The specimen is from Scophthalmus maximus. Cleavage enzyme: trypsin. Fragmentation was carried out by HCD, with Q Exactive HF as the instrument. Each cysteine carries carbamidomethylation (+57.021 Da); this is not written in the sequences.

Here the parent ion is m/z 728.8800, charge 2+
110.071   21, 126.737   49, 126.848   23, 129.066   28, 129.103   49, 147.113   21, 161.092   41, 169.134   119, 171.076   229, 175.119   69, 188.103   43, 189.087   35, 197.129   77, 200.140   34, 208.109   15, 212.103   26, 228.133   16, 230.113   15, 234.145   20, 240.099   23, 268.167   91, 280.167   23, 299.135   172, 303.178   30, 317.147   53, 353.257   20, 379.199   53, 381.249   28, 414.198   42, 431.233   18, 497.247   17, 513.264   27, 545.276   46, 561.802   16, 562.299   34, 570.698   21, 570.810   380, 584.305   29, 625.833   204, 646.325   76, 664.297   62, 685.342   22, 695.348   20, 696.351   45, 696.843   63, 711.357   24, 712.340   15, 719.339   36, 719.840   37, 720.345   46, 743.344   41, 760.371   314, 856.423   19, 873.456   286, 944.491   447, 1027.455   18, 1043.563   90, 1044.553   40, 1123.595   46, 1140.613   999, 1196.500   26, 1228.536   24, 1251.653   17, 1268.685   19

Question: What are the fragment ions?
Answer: y1 at 175.12, y2 at 303.18, y3 at 431.23, y4 at 545.28, y5 at 646.33, y6 at 760.37, y7 at 873.46, y8 at 944.49, y9 at 1043.56, y10 at 1140.61, y10^2+ at 570.81, y11 at 1268.69, b2 at 189.09, b3 at 317.15, b4 at 414.20, b5 at 513.26, b6 at 584.31, y6-NH3 at 743.34, y7-NH3 at 856.42, y10-NH3 at 1123.60, y10-H2O^2+ at 561.80, y10-NH3^2+ at 562.30, y11-NH3 at 1251.65, y11-H2O^2+ at 625.83, b2-H2O at 171.08, b3-H2O at 299.14, a2 at 161.09, int. PV-CO at 169.13, int. PV at 197.13, int. LN-CO at 200.14, int. TQ-H2O at 212.10, int. LN at 228.13, int. TQ at 230.11, int. PVA at 268.17, int. PVAL at 381.25

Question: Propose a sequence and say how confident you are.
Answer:
1) STQPVALNTNQQR (confidence 99%)

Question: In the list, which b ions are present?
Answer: b2, b3, b4, b5 and b6.

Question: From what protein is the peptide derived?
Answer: Cadherin-1 (SMAX5B_009768, A0A2U9BWA5), residues 896 to 908.

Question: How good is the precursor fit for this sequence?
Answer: Calc. m/z 728.8788, error +1.7 ppm.

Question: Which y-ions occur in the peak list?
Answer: y1, y2, y3, y4, y5, y6, y7, y8, y9, y10 and y11.